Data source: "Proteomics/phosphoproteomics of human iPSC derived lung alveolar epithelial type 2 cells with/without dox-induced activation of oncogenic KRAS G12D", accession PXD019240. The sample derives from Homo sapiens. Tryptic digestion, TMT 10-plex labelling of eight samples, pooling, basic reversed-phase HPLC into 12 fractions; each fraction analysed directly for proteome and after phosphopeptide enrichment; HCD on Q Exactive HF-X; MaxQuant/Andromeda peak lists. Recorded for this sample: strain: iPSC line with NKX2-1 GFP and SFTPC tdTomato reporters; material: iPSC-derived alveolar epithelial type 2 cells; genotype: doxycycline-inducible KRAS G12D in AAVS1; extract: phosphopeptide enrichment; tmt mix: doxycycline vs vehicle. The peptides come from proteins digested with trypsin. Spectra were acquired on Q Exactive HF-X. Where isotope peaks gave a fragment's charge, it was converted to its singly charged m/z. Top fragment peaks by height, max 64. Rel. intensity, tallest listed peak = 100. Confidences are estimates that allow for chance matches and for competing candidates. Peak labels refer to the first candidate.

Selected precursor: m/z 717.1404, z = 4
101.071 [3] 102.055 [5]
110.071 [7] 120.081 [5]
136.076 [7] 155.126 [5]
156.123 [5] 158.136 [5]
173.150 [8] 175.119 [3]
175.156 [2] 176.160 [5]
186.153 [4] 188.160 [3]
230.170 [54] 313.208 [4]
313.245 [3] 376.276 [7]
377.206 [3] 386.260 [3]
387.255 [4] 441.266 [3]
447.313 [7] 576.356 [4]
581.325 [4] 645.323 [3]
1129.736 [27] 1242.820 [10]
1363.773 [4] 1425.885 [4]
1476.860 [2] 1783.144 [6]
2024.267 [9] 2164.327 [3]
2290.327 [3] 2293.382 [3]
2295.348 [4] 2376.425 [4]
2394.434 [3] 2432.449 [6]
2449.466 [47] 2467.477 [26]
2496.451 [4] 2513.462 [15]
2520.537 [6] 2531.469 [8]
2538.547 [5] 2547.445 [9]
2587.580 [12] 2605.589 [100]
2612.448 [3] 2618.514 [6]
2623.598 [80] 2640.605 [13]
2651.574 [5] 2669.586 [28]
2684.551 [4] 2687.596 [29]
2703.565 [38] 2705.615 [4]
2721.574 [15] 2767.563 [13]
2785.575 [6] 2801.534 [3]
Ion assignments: y1 at 376.276; y2 at 447.313; y3 at 576.356; y6 at 1129.736; y7 at 1242.820; b1 at 377.206; y10-H3PO4 at 1425.885; y11-H3PO4 at 1783.144; b2-CH4SO at 441.266; b4-H3PO4 at 645.323; Imm-Q at 101.071; Imm-E at 102.055; whole tag at 230.170
Possible identities:
  [+229.1629]-M[+15.9949]QAS[+79.9663]IEK[+229.1629]GGS[+79.9663]LPK[+229.1629]VEAK[+229.1629], 90%
Mods: a TMT 6/10/11-plex tag on the N-terminus, oxidation on M1, phosphorylation on S4, a TMT 6/10/11-plex tag on K7, phosphorylation on S10, a TMT 6/10/11-plex tag on K13 and a TMT 6/10/11-plex tag on K17; Formula: C108[13C]16H215N25[15N]4O40P2S; Mass error: +1.0 ppm; Bonds covered: 6 of 16; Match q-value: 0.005; Protein: Nucleophosmin (NPM1, P06748); Residues: 251-267; Observed mass: 2864.532 Da; Order not shown by the fragments: Q2-S10, P12-V14